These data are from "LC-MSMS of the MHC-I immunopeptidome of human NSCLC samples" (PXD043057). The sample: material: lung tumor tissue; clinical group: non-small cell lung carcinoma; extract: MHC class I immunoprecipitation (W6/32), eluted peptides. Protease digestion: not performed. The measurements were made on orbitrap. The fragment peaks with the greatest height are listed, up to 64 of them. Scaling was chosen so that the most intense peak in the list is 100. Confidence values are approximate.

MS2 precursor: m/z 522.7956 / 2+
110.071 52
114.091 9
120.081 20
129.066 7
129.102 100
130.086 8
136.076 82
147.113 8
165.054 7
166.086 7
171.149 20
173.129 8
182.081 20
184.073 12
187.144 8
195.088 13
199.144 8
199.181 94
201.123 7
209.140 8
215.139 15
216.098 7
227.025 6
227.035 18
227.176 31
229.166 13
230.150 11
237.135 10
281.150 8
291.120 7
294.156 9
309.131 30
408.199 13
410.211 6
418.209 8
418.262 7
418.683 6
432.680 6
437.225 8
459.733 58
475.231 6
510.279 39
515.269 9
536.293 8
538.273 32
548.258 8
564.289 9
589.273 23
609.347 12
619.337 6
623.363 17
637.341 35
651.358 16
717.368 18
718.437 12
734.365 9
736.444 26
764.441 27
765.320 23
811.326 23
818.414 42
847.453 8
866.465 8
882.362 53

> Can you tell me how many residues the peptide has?
Residue count: 9.

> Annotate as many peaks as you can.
[(110.071, "immonium H"), (136.076, "immonium Y"), (182.081, "y1"), (199.181, "a2"), (227.176, "b2"), (281.150, "y2"), (294.156, "int GHV"), (309.131, "int NGH"), (408.199, "int NGHV"), (418.209, "y3"), (437.225, "int KNGH"), (475.231, "y4"), (589.273, "y5"), (717.368, "y6"), (736.444, "a7"), (764.441, "b7"), (818.414, "y7")]

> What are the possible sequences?
LLTKNGHVY
Est. probability: 99%

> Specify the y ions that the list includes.
y1, y2, y3, y4, y5, y6 and y7.

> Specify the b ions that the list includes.
b2 and b7.